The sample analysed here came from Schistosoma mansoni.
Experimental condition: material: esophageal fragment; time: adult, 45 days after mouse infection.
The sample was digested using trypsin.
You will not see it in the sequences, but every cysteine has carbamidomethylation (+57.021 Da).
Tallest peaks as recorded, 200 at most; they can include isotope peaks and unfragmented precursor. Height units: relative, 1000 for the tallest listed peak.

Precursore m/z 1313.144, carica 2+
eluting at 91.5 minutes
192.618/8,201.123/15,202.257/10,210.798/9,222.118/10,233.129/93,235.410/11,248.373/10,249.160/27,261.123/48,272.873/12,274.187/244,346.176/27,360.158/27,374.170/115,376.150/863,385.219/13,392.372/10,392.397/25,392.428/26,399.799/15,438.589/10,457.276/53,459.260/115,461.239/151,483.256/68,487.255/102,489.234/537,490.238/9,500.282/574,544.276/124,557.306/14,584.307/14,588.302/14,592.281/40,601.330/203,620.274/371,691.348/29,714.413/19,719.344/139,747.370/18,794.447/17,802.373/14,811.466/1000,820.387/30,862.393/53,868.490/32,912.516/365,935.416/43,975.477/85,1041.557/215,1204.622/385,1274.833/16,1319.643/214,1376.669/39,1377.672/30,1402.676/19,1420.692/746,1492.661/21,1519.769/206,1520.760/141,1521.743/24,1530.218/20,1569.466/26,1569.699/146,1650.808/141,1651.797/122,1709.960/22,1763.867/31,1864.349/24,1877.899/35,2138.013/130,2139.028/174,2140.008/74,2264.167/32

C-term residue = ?
R = arginine.

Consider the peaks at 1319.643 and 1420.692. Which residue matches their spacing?
The residue matching the gap of 101.049 is threonine (T), residue mass 101.048.

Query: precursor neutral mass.
Computed: 2624.273 Da. Method: (m/z − 1.00728) × 2.

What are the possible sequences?
(pyro)-QVYIPYDLMVTDYETPITPEVR
Posterior probability: 99%
Not ruled out: n/a

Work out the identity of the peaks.
811.47 → y7
376.15 → int. PYD
1420.69 → y12
500.28 → y4
489.23 → int. IPYD
1204.62 → y10
620.27 → int. PYDLM
912.52 → y8
274.19 → y2
1041.56 → y9
1319.64 → y11
1519.77 → y13
601.33 → y5
1650.81 → y14
1520.76 → y13 iso1
719.34 → int. PYDLMV
459.26 → a4
374.17 → b3
487.26 → b4
233.13 → int. PY-28
975.48 → b8
483.26 → y4-17
862.39 → b7
261.12 → int. PY
360.16 → int. DLM
346.18 → a3
1402.68 → y12-18
714.41 → y6
747.37 → b6
794.45 → y7-17
201.12 → int. VT
584.31 → b5
385.22 → y3-18
490.24 → int. IPYD iso1

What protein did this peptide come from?
Basement membrane-specific heparan sulfate proteoglycan core protein (A0A5K4F322), residues 2680 to 2701; it is shared, with other genes numbering 1.

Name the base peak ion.
The peak at m/z 811.466 is assigned to y7, which represents the last 7 residues (PITPEVR), charge 1+.